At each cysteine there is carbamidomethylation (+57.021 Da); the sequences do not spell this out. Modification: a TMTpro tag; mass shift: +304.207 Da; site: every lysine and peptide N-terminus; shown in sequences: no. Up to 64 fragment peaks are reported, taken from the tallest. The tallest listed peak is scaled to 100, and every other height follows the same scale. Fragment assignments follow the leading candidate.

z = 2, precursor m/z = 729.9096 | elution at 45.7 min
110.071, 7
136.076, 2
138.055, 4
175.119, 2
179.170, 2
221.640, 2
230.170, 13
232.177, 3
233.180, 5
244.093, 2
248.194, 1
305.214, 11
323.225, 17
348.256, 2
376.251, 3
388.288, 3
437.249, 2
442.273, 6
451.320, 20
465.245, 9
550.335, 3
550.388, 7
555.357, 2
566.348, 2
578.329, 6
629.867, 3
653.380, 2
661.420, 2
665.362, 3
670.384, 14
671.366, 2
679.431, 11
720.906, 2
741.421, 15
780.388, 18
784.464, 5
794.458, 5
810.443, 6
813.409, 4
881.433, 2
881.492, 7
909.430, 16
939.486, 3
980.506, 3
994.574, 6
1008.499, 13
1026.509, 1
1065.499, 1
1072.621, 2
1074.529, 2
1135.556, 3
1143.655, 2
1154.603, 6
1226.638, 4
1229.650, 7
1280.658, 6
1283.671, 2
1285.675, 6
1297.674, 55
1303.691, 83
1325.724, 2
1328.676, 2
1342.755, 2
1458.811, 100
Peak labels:
* 451.320 = y(1)
* 550.388 = y(2)
* 679.431 = y(3)
* 794.458 = y(4)
* 881.492 = y(5)
* 994.574 = y(6)
* 465.245 = b(1)
* 578.329 = b(2)
* 665.362 = b(3)
* 780.388 = b(4)
* 909.430 = b(5)
* 1008.499 = b(6)
* 661.420 = y(3)-H2O
* 437.249 = a(1)
* 550.335 = a(2)
* 881.433 = a(5)
* 980.506 = a(6)
* 720.906 = p-H2O^2+
* 1458.811 = p
* 305.214 = intact tag
Plausible peptides:
#1 CLSDEVK | 0.99
PTMs: only the fixed ones; Calculated mass: 1457.8045 Da; Explained intensity: 44%; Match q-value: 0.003; Organism: Rattus norvegicus; Neutral mass: 1457.805 Da; Termini: one end was not made by the enzyme

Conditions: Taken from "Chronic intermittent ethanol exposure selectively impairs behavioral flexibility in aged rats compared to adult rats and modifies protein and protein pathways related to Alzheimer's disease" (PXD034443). Sample origin: Rattus norvegicus. Conditions of this sample: material: hippocampus; time: young adult (8 weeks old at start); tmt mix: ethanol gavage and water gavage rats; fraction: 22. Digested with trypsin. Instrument = Q Exactive HF.